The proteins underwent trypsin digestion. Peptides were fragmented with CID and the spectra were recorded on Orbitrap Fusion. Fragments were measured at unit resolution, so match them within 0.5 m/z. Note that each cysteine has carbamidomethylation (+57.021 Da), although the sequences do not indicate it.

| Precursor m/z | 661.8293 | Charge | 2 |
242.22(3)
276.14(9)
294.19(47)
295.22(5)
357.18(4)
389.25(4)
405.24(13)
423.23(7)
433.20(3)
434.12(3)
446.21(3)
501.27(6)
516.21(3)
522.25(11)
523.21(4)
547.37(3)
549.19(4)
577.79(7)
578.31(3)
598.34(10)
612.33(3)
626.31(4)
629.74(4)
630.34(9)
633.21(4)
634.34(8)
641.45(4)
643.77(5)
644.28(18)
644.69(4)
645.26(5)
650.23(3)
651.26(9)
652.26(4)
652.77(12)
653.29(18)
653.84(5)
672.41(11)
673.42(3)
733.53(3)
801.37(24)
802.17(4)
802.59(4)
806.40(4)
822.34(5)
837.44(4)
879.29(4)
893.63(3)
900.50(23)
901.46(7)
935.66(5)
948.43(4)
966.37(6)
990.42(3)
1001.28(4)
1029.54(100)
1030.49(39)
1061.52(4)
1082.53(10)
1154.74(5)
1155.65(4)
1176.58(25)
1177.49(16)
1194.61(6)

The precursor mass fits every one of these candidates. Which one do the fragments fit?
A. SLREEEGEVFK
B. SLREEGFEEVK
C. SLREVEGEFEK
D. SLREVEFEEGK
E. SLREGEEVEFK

It's E: SLREGEEVEFK. Counting the matched b and y ions gives 8 for A, 7 for B, 7 for C, 5 for D and 12 for E.

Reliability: 0.99
Peaks accounted for: 294.19 -> y(2); 423.23 -> y(3); 522.25 -> y(4); 651.26 -> y(5); 837.44 -> y(7); 966.37 -> y(8); 357.18 -> b(3); 672.41 -> b(6); 801.37 -> b(7); 900.50 -> b(8); 1029.54 -> b(9); 1176.58 -> b(10); 276.14 -> y(2)-18; 405.24 -> y(3)-18; 634.34 -> y(5)-17; 948.43 -> y(8)-18; 644.28 -> a(6); 652.77 -> precursor-18(2+); 523.21 -> y(4) 13C; 652.26 -> y(5) 13C; 673.42 -> b(6) 13C; 901.46 -> b(8) 13C; 1030.49 -> b(9) 13C; 1177.49 -> b(10) 13C